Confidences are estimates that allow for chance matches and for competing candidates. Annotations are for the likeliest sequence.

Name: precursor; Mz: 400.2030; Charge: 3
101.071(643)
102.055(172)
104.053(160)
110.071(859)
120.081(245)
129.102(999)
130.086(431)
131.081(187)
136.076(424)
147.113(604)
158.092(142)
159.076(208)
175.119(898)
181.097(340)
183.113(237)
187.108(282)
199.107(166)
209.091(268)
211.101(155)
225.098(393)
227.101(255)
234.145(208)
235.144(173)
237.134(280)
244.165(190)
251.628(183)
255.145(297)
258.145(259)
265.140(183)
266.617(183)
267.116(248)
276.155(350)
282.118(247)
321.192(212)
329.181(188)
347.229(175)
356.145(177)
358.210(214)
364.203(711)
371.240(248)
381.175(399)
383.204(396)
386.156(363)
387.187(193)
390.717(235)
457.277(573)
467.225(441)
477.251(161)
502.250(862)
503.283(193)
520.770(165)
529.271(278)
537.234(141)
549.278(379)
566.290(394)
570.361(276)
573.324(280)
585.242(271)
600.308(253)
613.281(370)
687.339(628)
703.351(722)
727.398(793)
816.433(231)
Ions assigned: 175.119 (y1 +R); 467.225 (y3 +YE); 566.290 (y4 +V); 703.351 (y5 +H); 816.433 (y6 +I); 477.251 (y7^2+ +H); 520.770 (y8^2+ +S); 549.278 (y9^2+ +G); 159.076 (b2 +TG); 158.092 (y1-NH3); 131.081 (a2); 282.118 (GSH internal); 102.055 (imm(E)); 110.071 (imm(H)); 136.076 (imm(Y))
Interpretation: TGSHIHVYER [0.99]
Modifications: none
Calculated mass: 1197.5891 Da
Error: -1.6 ppm
Share of listed intensity explained: 26%
Bonds covered: 8 of 9
Precursor neutral mass: 1197.587 Da

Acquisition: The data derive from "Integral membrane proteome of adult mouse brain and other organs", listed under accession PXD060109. The sample originates from Mus musculus. The sample: genotype: wild type; material: spleen; extract: integral membrane fraction (carbonate-extracted); time: adult. Digestion: trypsin.